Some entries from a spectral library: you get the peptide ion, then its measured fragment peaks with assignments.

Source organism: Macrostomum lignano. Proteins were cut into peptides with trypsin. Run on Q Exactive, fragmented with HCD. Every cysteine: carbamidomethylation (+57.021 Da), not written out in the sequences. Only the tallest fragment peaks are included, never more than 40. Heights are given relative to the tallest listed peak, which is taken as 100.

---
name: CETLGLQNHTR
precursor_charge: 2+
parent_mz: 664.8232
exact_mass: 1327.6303
mz: [110.072, 129.103, 133.043, 136.076, 147.092, 147.113, 161.038, 171.076, 175.119, 185.092, 187.144, 199.054, 199.071, 208.898, 208.910, 213.087, 215.140, 223.109, 233.092, 262.086, 272.070, 276.167, 290.081, 373.118, 391.128, 413.224, 503.729, 527.269, 638.302, 655.327, 768.412, 794.366, 808.408, 825.434, 909.398, 938.518, 1005.448, 1006.450, 1039.565, 1168.613]
i: [9.8, 17.1, 28.4, 25.8, 7.8, 8.4, 5.8, 7.1, 21.8, 7.6, 15.7, 11.4, 17.8, 10.5, 19.5, 8.6, 5.9, 5.5, 24.2, 42.4, 6.7, 17.5, 52.8, 38.1, 54.8, 16.3, 13.3, 20.0, 7.0, 29.6, 18.2, 5.5, 10.4, 100.0, 7.2, 36.4, 5.7, 11.0, 47.7, 5.3]
ann: ["immonium H", null, "a1", null, null, null, null, null, "y1", null, "internal TL-CO", null, null, null, null, null, "internal TL", null, null, "a2", "b2-H2O", "y2", "b2", "b3-H2O", "b3", "y3", null, "y4", "y5-NH3", "y5", "y6", null, "y7-NH3", "y7", null, "y8", null, null, "y9", "y10"]
Probability: 0.99

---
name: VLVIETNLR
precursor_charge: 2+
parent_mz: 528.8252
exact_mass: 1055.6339
mz: [101.071, 102.056, 110.072, 113.071, 120.081, 129.103, 130.086, 136.076, 141.066, 147.076, 147.113, 157.134, 158.093, 166.087, 175.119, 185.165, 186.087, 187.144, 191.118, 201.124, 211.144, 213.160, 215.139, 277.119, 284.124, 303.348, 312.228, 317.218, 330.129, 415.275, 446.262, 503.295, 619.356, 632.337, 723.374, 745.422, 748.548, 748.627, 844.491, 870.443]
i: [3.8, 4.1, 16.4, 4.0, 60.9, 20.4, 4.9, 12.4, 10.8, 3.7, 13.0, 9.9, 38.4, 3.6, 20.6, 100.0, 11.2, 4.7, 3.5, 3.4, 4.2, 80.3, 8.0, 5.2, 3.4, 6.9, 8.6, 4.4, 4.3, 8.6, 3.5, 21.2, 9.2, 38.0, 7.8, 54.3, 3.8, 7.7, 57.7, 3.7]
ann: [null, "immonium E", null, null, null, null, null, null, null, null, null, null, "y1-NH3", null, "y1", "a2", null, null, null, null, null, "b2", null, null, null, null, "b3", null, null, null, null, "y4", null, "y5", null, "y6", null, null, "y7", null]
Probability: 0.99

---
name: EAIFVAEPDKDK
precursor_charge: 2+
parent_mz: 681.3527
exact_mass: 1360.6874
mz: [102.055, 110.072, 120.081, 129.102, 147.113, 155.082, 171.149, 173.092, 173.129, 175.119, 178.053, 183.077, 199.144, 201.087, 201.124, 210.795, 219.149, 233.165, 244.129, 247.145, 261.160, 262.140, 268.166, 296.160, 314.171, 341.182, 390.235, 443.230, 456.209, 461.239, 464.251, 584.306, 602.315, 713.345, 731.356, 759.364, 760.368, 802.395, 901.464, 1048.533]
i: [8.8, 27.1, 64.8, 26.6, 14.5, 9.9, 9.6, 27.8, 9.9, 16.7, 11.7, 23.1, 8.8, 100.0, 11.9, 15.8, 23.0, 13.5, 8.9, 13.5, 14.0, 8.7, 12.7, 15.2, 39.5, 28.5, 17.9, 10.4, 14.4, 10.6, 8.8, 10.7, 79.9, 11.5, 11.3, 10.1, 12.4, 64.1, 44.0, 50.9]
ann: ["a1", null, "immonium F", "y1-H2O", "y1", null, null, "a2", null, null, null, "b2-H2O", null, "b2", null, null, "internal FV-CO", "internal IF-CO", "y2-H2O", "internal FV", "internal IF", "y2", null, "b3-H2O", "b3", "internal PDK", "y3", "b4-H2O", "internal PDKD", "b4", null, "y5-H2O", "y5", "y6-H2O", "y6", null, null, "y7", "y8", "y9"]
Probability: 0.99

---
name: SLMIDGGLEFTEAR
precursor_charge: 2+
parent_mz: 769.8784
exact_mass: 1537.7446
mz: [101.072, 104.053, 110.072, 120.081, 129.103, 130.065, 130.087, 136.076, 147.113, 159.092, 172.116, 173.129, 175.119, 178.054, 183.149, 201.124, 208.917, 208.930, 210.025, 212.104, 215.139, 217.137, 229.119, 245.132, 246.156, 272.176, 287.143, 300.172, 325.187, 332.164, 360.159, 476.246, 528.316, 623.315, 752.358, 922.466, 979.486, 1094.513, 1207.598, 1338.640]
i: [7.6, 59.3, 15.0, 18.1, 12.2, 9.5, 7.0, 22.4, 8.5, 21.9, 8.9, 78.5, 25.3, 9.1, 7.7, 100.0, 43.2, 10.1, 12.1, 9.6, 9.2, 42.9, 8.0, 11.5, 19.8, 9.1, 24.0, 9.5, 7.6, 38.6, 10.4, 9.3, 9.0, 18.9, 23.1, 15.5, 67.0, 92.6, 35.9, 13.6]
ann: [null, "immonium M", null, "immonium F", null, null, null, null, null, null, null, "a2", "y1", null, null, "b2", null, null, null, null, null, "internal LM-CO", "internal ID", "internal LM", "y2", null, null, null, null, "b3", "internal MID", "y4", null, "y5", "y6", "y8", "y9", "y10", "y11", "y12"]
Probability: 0.99

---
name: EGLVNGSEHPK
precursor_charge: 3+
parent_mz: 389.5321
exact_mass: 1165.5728
mz: [102.056, 105.066, 110.072, 120.081, 129.103, 130.087, 136.076, 141.066, 143.118, 147.113, 169.061, 169.097, 172.072, 175.119, 185.165, 187.071, 214.119, 226.155, 235.144, 244.166, 254.150, 267.109, 327.665, 341.219, 353.218, 367.166, 367.659, 376.173, 381.226, 411.161, 498.278, 510.267, 516.290, 525.208, 541.347, 597.301, 615.359, 654.322, 751.337, 768.365]
i: [20.8, 10.9, 85.4, 26.6, 40.5, 13.5, 89.5, 10.8, 21.8, 24.9, 28.5, 13.3, 11.0, 27.1, 24.0, 13.5, 13.2, 20.2, 49.6, 100.0, 17.4, 19.1, 12.1, 20.2, 17.2, 14.1, 12.5, 25.6, 16.0, 14.3, 11.5, 21.5, 68.2, 11.9, 11.3, 18.2, 18.4, 52.9, 24.0, 31.6]
ann: ["a1", null, "immonium H", null, "y1-H2O", "y1-NH3", null, null, null, "y1", "b2-H2O", null, "internal NG", null, null, "b2", "internal VN", "y2-H2O", null, "y2", null, "internal EH", "y6^2", null, null, null, null, "y7-NH3^2", "y3", "internal GSEH", null, "y4", null, null, null, "y5", null, "y6", "y7-NH3", "y7"]
Probability: 0.99

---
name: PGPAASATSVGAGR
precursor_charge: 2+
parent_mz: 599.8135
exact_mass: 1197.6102
mz: [110.072, 115.087, 127.087, 129.103, 132.077, 136.076, 141.103, 155.081, 159.077, 169.097, 173.092, 175.120, 211.214, 211.226, 226.119, 240.135, 252.135, 269.161, 288.120, 295.177, 297.156, 323.171, 327.166, 360.199, 394.209, 478.264, 522.776, 546.300, 547.287, 647.348, 718.386, 805.418, 811.362, 817.456, 818.463, 839.466, 876.456, 947.489, 955.523, 1101.570]
i: [52.9, 6.9, 9.7, 29.9, 7.9, 28.5, 22.6, 51.4, 18.8, 33.6, 9.7, 33.3, 92.8, 36.3, 17.9, 25.3, 25.7, 8.6, 11.1, 23.9, 9.7, 25.1, 7.7, 18.2, 21.5, 21.6, 31.9, 20.3, 7.0, 42.2, 32.5, 100.0, 8.6, 8.4, 21.4, 7.9, 56.2, 28.7, 17.0, 27.6]
ann: [null, null, "a2", null, null, null, "internal PA-CO", "b2", "internal AS", "internal PA", "internal AT", "y1", null, null, "internal GPA", "internal PAA", "b3", null, null, "a4", "internal GPAA", "b4", "internal PAAS", "y4", "b5", null, "y12^2", "y6", null, "y7", "y8", "y9", null, null, null, null, "y10", "y11", null, "y13"]
Probability: 0.99